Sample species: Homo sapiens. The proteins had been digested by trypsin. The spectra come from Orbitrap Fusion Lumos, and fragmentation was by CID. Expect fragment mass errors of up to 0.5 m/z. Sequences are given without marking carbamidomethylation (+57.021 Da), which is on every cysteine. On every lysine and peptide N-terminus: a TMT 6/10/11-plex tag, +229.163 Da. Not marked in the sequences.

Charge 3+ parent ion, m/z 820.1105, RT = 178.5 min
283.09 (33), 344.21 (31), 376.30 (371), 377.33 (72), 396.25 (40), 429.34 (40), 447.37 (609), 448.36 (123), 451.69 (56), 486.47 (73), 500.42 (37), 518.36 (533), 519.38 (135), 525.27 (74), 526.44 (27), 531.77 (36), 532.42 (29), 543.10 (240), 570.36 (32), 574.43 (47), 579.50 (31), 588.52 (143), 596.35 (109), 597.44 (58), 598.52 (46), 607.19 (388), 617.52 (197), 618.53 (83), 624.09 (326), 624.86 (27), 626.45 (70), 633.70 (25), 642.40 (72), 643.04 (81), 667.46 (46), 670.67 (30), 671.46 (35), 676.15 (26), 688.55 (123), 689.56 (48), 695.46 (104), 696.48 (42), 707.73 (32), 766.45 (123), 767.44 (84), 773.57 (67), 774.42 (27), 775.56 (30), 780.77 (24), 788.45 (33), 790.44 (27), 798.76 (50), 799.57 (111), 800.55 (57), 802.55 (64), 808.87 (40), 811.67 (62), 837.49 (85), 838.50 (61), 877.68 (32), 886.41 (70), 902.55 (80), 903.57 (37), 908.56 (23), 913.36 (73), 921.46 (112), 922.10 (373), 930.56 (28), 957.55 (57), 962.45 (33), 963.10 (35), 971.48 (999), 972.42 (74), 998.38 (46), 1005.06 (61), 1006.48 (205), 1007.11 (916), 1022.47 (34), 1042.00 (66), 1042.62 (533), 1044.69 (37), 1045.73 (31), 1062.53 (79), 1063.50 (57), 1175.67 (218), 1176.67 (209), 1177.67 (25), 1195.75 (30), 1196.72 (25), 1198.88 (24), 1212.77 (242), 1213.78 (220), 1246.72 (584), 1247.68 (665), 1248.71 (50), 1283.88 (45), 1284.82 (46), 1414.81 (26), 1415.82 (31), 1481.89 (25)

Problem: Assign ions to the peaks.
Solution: y1 (376.30), y2 (447.37), y3 (518.36), y4 (617.52), y5 (688.55), y7 (930.56), y8 (1044.69), y10 (1212.77), y10++ (607.19), y11 (1283.88), y11++ (642.40), b1 (344.21), b4 (626.45), b5 (773.57), b6 (902.55), b7 (1062.53), b8 (1175.67), b8++ (588.52), b9 (1246.72), b9++ (624.09), b11 (1414.81), b15++ (921.46), b16++ (971.48), b17++ (1006.48), y2-H2O (429.34), y3-H2O (500.42), y5-NH3 (671.46), y6-H2O (799.57), y1 iso1 (377.33), y2 iso1 (448.36), y3 iso1 (519.38), y4 iso1 (618.53), y5 iso1 (689.56), b5 iso1 (774.42), b6 iso1 (903.57), y8 iso1 (1045.73), b7 iso1 (1063.50), y10 iso1 (1213.78)

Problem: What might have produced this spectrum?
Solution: NPNAFECIAPANIEAVAAK (confidence 99%)

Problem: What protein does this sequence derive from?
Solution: Caspase recruitment domain-containing protein 11 (CARD11, Q9BXL7), residues 1030 to 1048.

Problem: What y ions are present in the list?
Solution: y1, y2, y3, y4, y5, y7, y8, y10 and y11.